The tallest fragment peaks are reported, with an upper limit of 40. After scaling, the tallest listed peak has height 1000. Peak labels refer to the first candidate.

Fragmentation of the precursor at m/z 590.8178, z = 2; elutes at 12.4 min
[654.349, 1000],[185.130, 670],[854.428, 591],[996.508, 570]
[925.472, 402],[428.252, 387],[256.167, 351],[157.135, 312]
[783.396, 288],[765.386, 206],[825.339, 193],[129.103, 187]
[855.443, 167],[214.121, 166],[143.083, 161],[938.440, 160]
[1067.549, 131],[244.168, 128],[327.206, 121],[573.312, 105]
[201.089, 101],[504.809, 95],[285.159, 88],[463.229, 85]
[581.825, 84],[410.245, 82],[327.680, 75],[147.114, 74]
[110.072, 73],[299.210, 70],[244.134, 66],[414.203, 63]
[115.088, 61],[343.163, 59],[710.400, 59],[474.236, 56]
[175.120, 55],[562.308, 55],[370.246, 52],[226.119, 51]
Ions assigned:
- 147.114: y1
- 244.168: y2
- 428.252: y4
- 654.349: y6
- 327.680: y6²⁺
- 783.396: y7
- 854.428: y8
- 925.472: y9
- 996.508: y10
- 1067.549: y11
- 185.130: b2
- 256.167: b3
- 327.206: b4
- 129.103: y1-H2O
- 410.245: y4-H2O
- 765.386: y7-H2O
- 157.135: a2
- 299.210: a4
- 115.088: int(AA-CO)
- 143.083: int(AA)
- 201.089: int(AE)
- 214.121: int(AAA)
- 285.159: int(AAAA)
- 343.163: int(AAAE)
Putative peptide: LAAAAEPEPSPK
Confidence: confident
Modified residues: none
Elemental formula: C52H85N13O18
Matched intensity: 82%
Bond coverage: 9 of 11
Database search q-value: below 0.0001
Protein: Curli production assembly/transport component CsgG (C3Y92_04135, A0A4P6HH83)
Position in protein: 252-263
Stretches of unproven order: P7-E8, P9-S10

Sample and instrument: Sample conditions: material: cells; genotype: wild type; treatment: electron donor: methanol; dose: 20 mM; medium: sulfate basal medium with cobalt and vitamin B12; time: mid-exponential phase. Enzymatic digestion was performed using trypsin. Spectra were recorded on Orbitrap Exploris 480 using HCD fragmentation.